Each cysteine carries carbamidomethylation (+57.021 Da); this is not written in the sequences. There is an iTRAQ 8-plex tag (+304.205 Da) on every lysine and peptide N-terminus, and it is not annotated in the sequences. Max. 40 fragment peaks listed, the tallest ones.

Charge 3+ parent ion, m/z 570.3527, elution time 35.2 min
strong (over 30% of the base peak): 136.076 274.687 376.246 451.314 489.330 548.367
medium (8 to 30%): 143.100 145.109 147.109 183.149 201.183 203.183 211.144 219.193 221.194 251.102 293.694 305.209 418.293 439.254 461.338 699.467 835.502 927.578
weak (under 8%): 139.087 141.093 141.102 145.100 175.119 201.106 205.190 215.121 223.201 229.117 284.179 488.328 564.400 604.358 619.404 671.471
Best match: AIPLLN[+0.9840]YAPK (98%)
Formula: C67[13C]14H133N17[15N]2O20; Calculated mass: 1708.0385 Da; Error: -1.3 ppm; Matched intensity: 73%; Bond coverage: 7 of 9; Observed mass: 1708.036 Da
Assignments: Imm-Y = 136.076, b2 = 489.330, b1 = 376.246, y2 = 548.367, y1 = 451.314, y2^2+ = 274.687, internal PLLN[+0.9840] = 439.254, b6 = 927.578, b4 = 699.467, internal IP = 211.144, a2 = 461.338, internal IP-CO = 183.149, cleaved tag = 305.209, a4 = 671.471, internal LN[+0.9840] = 229.117, y3 = 619.404

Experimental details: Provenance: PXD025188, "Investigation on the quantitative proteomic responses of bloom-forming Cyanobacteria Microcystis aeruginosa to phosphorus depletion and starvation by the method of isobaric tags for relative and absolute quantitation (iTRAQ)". The origin of the sample is Microcystis aeruginosa. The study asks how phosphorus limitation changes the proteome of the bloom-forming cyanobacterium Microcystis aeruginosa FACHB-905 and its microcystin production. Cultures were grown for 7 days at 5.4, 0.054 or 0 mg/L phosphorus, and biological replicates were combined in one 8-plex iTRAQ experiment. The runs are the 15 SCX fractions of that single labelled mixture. Sample conditions: strain: FACHB-905; material: cells; medium: BG-11 with varied phosphorus; time: 7 days; mixed conditions: phosphorus 5.4 mg/L (2 replicates), 0.054 mg/L (3 replicates), 0 mg/L (3 replicates); fraction: SCX fraction 5. Digestion enzyme: trypsin. Instrument used: Q Exactive HF. Fragmentation used: HCD.